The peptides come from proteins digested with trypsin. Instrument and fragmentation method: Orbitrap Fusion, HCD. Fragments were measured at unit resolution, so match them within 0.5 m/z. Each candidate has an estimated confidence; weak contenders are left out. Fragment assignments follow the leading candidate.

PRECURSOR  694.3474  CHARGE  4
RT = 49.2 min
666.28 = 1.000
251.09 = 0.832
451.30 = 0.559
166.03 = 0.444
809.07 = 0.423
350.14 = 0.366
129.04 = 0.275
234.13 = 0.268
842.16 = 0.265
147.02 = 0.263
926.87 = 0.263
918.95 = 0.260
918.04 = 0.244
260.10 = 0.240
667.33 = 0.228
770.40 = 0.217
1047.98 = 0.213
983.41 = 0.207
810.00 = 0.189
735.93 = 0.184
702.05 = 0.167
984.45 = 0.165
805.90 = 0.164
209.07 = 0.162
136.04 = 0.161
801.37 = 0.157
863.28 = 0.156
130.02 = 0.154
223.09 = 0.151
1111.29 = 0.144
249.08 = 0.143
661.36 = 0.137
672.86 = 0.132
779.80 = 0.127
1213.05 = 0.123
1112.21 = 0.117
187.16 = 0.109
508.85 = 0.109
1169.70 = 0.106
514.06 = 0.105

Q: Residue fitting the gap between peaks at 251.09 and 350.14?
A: The gap equals 99.05 and corresponds to valine (V), which has a residue mass of 99.07.

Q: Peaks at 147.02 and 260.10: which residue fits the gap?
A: The difference is 113.08, which corresponds to leucine or isoleucine (L/I), residue mass 113.08.

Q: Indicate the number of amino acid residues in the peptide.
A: 24 residues long.

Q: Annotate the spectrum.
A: 147.02 is y1, 260.10 is y2, 451.30 is y7²⁺, 508.85 is y8²⁺, 666.28 is y11²⁺, 702.05 is y12²⁺, 514.06 is y13³⁺, 805.90 is y14²⁺, 863.28 is y15²⁺, 926.87 is y16²⁺, 983.41 is y17²⁺, 1047.98 is y18²⁺, 1169.70 is y20²⁺, 1213.05 is y21²⁺, 809.07 is y21³⁺, 842.16 is y22³⁺, 251.09 is b2, 350.14 is b3, 129.04 is y1-H2O, 918.04 is y16-H2O²⁺, 223.09 is a2, 770.40 is y13²⁺ or y6-NH3

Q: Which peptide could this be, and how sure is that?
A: IHVSDQEIQNAHASLDDNRLEELK [99%]

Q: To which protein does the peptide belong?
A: E1 ubiquitin-activating enzyme (uba1.S, Q9DEE8), residues 808 to 831 (shared; other genes: 2).

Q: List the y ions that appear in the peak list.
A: y1, y2, y7, y8, y11, y12, y13, y14, y15, y16, y17, y18, y20, y21 and y22.

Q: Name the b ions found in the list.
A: b2 and b3.

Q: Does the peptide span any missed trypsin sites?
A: 1 left uncut: after R19.